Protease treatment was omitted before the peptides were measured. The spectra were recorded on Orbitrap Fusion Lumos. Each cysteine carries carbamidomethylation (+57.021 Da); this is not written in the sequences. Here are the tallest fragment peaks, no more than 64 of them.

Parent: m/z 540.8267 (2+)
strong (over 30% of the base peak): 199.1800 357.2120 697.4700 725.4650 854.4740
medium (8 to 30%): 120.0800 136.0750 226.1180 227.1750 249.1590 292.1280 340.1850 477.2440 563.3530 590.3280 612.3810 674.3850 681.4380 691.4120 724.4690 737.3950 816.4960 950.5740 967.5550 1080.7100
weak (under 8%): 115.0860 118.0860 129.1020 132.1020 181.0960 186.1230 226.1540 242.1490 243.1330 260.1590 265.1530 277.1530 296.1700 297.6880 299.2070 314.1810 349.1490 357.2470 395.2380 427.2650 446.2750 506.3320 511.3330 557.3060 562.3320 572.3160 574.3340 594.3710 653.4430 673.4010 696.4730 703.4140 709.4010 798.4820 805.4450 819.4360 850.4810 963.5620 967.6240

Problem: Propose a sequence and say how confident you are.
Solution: ILYQGKLFV (high, 99%)

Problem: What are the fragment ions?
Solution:
| m/z | ion |
|---|---|
| 118.0860 | y1+ |
| 120.0800 | F immonium |
| 136.0750 | Y immonium |
| 199.1800 | a2+ |
| 227.1750 | b2+ |
| 265.1530 | y2+ |
| 299.2070 | int GKL |
| 314.1810 | int QGK |
| 349.1490 | int YQG |
| 427.2650 | int QGKL |
| 446.2750 | int GKLF |
| 477.2440 | int YQGK |
| 506.3320 | y4+ |
| 557.3060 | b5-H2O+ |
| 563.3530 | y5+ |
| 674.3850 | y6-NH3+ |
| 691.4120 | y6+ |
| 703.4140 | b6+ |
| 798.4820 | b7-H2O+ |
| 816.4960 | b7+ |
| 854.4740 | y7+ |
| 963.5620 | b8+ |
| 967.5550 | y8+ |

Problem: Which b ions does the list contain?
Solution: b2, b6, b7 and b8.

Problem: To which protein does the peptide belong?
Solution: GRAM domain-containing protein 2B (GRAMD2B, Q96HH9, Homo sapiens), residues 137 to 145.

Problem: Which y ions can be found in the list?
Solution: y1, y2, y4, y5, y6, y7 and y8.